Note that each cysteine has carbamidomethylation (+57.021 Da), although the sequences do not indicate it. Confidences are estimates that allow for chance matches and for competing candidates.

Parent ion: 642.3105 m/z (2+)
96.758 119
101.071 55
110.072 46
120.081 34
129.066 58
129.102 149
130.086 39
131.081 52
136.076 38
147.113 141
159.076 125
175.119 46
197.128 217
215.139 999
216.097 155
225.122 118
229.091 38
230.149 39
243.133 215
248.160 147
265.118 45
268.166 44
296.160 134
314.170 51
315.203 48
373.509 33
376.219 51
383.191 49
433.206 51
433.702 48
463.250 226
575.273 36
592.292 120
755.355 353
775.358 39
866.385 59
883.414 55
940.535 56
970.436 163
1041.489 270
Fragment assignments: y1 +K at 147.113; y2 +T at 248.160; y4 +GA at 376.219; y5 +S at 463.250; y6 +E at 592.292; y7 +Y at 755.355; y8 +Q at 883.414; y10 +AS at 1041.489; b2 +EI at 243.133; b3 +A at 314.170; y1-H2O at 129.102; y1-NH3 at 130.086; y2-H2O at 230.149; y8-NH3 at 866.385; y8-H2O²⁺ at 433.206; y8-NH3²⁺ at 433.702; b2-H2O at 225.122; b3-H2O at 296.160; b4-H2O at 383.191; a2 at 215.139; int(GA) at 129.066; int(AS-CO) at 131.081; int(AS) at 159.076; int(SQ) at 216.097; immonium Q at 101.071; immonium Y at 136.076
Match: EIASQYESGATK, probability 99%
Mass error: +1.8 ppm
Matched intensity: 80%
Bond coverage: 9 of 11
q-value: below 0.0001
Order taken from the database: E1-I2, G9-A10

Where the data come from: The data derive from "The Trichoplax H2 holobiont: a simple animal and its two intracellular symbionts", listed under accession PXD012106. organism=Trichoplax sp. H2. The sample: material: whole animals. The digesting enzyme was trypsin. The mass spectrometer used was Q Exactive, with HCD as the fragmentation method.